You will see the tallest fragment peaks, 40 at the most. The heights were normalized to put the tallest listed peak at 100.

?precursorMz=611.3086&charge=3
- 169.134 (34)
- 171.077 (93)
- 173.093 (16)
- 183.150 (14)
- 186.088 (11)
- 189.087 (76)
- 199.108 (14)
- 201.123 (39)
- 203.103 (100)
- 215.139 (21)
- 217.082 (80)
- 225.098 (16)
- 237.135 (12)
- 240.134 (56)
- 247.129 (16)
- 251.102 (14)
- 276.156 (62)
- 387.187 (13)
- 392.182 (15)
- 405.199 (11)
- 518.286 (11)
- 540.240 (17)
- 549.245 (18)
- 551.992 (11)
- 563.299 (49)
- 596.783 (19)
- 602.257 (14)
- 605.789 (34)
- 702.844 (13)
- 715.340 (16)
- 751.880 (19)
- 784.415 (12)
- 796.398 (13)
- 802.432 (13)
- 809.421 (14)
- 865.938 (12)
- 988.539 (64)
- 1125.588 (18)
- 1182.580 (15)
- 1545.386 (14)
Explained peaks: y2 +KE = 276.16 | y3 +E = 405.20 | y3 2+ = 203.10 | y4 +L = 518.29 | y7 +VAN = 802.43 | y9 +SV = 988.54 | y10 +H = 1125.59 | y10 2+ = 563.30 | y13 2+ +DYV = 751.88 | y15 2+ +DL = 865.94 | b2 +TD = 217.08 | y3-H2O = 387.19 | y7-H2O = 784.42 | b11-H2O = 1182.58 | a2 = 189.09 | int. AN = 186.09 | int. HS = 225.10 | int. VH = 237.14 | int. LDY = 392.18
Top hit: TDLDYVHSVVANLEKE (prob. 99%)
Molecular formula: C80H126N20O29 | Monoisotopic mass: 1830.9000 Da | Intensity explained: 55% | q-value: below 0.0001 | Source protein: Alpha-1,3-mannosyl-glycoprotein 4-beta-N-acetylglucosaminyltransferase A (Mgat4a, Q812G0) | Protein's organism: Mus musculus

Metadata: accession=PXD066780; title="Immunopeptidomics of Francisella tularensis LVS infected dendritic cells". Sample preparation did not include digestion with a protease. The instrument in this experiment was Q Exactive.